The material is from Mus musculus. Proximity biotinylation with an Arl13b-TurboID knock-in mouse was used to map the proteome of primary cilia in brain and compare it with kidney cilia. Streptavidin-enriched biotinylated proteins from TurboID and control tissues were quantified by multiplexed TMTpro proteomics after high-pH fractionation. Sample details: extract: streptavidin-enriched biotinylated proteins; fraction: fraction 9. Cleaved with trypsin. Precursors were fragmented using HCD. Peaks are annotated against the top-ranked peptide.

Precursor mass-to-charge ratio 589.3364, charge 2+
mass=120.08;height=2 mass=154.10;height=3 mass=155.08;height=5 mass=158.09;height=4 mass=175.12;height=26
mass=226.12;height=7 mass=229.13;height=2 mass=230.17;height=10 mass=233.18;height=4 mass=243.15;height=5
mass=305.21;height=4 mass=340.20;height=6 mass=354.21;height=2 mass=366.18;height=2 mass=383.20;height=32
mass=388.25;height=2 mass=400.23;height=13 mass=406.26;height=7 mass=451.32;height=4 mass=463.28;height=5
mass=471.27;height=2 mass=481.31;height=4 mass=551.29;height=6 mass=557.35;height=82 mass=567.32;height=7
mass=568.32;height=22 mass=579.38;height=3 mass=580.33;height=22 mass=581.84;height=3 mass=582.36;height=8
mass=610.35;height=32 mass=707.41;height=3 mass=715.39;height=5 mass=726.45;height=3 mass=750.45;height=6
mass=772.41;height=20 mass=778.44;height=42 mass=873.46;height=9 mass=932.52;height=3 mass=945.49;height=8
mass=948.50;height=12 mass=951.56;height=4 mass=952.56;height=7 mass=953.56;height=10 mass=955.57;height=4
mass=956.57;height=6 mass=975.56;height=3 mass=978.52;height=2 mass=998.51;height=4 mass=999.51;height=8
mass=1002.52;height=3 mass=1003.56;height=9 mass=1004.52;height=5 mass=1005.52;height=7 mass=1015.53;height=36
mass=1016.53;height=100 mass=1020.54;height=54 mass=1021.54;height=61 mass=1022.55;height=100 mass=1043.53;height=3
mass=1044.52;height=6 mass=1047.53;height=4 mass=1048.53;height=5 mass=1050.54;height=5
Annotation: b5 778.44; b3 610.35; y4-NH3 383.20; y1 175.12; y6 568.32; parent-H2O(2+) 580.33; y8 772.41; y4 400.23; b8 1003.56; a3 582.36; b1 406.26; internal APG 226.12; a5 750.45; y6-NH3 551.29; y7 715.39; b2 463.28; y1-NH3 158.09; intact tag 305.21; b7 932.52; a8 975.56; b4 707.41; y5 471.27; Imm-F 120.08; y2-NH3 229.13
Sequences that fit:
1. [TMTpro]-TGFPAPGAR | 99%
Formula: C47[13C]7H85N13[15N]2O14; Share of listed intensity explained: 32%; Bonds covered: 7 of 8; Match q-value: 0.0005; Precursor neutral mass: 1176.658 Da